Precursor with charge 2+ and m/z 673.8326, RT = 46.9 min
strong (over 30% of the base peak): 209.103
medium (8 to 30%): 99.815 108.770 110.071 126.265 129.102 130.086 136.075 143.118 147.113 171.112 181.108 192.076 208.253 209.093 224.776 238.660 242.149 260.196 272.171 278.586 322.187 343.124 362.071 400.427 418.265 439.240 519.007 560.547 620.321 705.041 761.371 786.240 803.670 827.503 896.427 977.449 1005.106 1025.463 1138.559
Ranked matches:
#1 AHLEFESDSALK | 99%
Mods: none; Calculated mass: 1345.6514 Da; Mass error: -0.6 ppm; Explained intensity: 45%; Bonds covered: 7 of 11; Observed mass: 1345.651 Da
Fragment ions: 110.071 imm. H | 129.102 y1-H2O | 130.086 y1-NH3 | 147.113 y1 | 181.108 a2 | 209.103 b2 | 260.196 y2 | 322.187 b3 | 418.265 y4 | 620.321 y6 | 896.427 y8 | 1138.559 y10

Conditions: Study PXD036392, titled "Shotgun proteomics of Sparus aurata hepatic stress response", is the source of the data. The analysed material came from Sparus aurata. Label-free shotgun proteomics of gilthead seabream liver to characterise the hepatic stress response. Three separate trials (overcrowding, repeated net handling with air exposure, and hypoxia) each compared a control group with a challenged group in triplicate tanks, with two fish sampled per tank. Proteins were subjected to digestion with trypsin. Note that the instrument was Q Exactive.